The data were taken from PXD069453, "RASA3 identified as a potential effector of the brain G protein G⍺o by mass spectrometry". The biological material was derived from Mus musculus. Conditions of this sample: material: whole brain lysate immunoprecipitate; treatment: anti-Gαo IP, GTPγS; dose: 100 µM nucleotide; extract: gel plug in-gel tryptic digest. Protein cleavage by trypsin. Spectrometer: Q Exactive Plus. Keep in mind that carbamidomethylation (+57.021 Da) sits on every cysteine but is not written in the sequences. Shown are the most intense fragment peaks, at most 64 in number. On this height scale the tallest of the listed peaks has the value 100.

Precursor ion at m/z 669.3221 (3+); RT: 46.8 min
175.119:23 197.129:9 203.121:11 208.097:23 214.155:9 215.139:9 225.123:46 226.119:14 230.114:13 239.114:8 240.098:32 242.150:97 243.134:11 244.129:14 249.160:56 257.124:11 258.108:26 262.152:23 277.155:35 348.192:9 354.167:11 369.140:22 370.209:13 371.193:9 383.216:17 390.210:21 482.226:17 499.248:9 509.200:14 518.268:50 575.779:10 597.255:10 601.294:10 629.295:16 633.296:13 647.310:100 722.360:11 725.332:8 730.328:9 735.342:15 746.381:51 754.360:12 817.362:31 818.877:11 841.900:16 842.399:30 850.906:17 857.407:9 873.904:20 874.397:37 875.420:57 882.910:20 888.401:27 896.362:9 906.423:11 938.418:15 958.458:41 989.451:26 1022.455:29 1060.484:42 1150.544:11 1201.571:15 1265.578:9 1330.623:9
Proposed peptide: LQQELEDKM[Oxidation]EVEQQSR
Chance of being right: 99%
Formula: C81H136N24O33S; Calculated monoisotopic mass: 2004.9422 Da; Mass error: +1.1 ppm; Intensity explained: 66%; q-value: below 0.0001; Organism: Mus musculus
Interpreted peaks: 647.310 [y5], 242.150 [b2], 875.420 [y7], 746.381 [y6], 518.268 [y4], 225.123 [b2-17], 958.458 [y8-64], 874.397 [y14-17^2], 240.098 [internal QE-18], 1022.455 [y8], 258.108 [internal QE], 262.152 [y2], 175.119 [y1], 390.210 [y3], 873.904 [y14-18^2], 882.910 [y14^2], 482.226 [b4-17], 850.906 [y14-64^2], 629.295 [y5-18], 938.418 [y15-17^2], 244.129 [internal DK], 230.114 [internal QE-28], 633.296 [y10^2], 370.209 [b3], 754.360 [y12^2], 1150.544 [y9], 257.124 [internal QQ], 818.877 [y13^2], 722.360 [y12-64^2], 243.134 [internal EL], 601.294 [y10-64^2], 575.779 [y9^2], 371.193 [internal QEL], 499.248 [b4], 1265.578 [y10], 214.155 [a2], 1330.623 [y11-64], 857.407 [y7-18], 215.139 [internal EL-28]
Looks chimeric with: YLATASTMDHAR (2+, m/z 668.82): 277.155 [b2], 348.192 [b3], 383.216 [y3], 730.328 [y6], 817.362 [y7], 888.401 [y8], 989.451 [y9], 1060.484 [y10]